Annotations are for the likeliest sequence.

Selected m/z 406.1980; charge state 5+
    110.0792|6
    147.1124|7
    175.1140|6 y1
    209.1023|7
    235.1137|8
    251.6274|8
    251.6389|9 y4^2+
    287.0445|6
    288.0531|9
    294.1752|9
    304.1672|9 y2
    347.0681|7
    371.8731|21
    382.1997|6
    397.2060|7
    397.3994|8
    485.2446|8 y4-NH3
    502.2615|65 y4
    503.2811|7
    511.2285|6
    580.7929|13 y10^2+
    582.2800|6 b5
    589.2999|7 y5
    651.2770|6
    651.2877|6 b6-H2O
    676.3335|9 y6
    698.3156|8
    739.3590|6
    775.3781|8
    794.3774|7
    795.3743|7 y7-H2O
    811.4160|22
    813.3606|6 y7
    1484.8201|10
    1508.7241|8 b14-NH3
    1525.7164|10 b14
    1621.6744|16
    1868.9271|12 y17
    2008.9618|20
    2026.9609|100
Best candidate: [+57.0215]-TAHQSSPTPHIHSSPTER (confidence 0.65); alternatively TAH[+57.0215]QSSPTPHIHSSPTER (confidence 0.20); alternatively something else (confidence 0.15)
Protein: Cell division protein FtsA (ftsA, O25629); Protein's organism: Helicobacter pylori

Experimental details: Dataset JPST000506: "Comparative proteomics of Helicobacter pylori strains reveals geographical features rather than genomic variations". Conditions of this sample: organism: Helicobacter pylori. Protease for the digest: trypsin.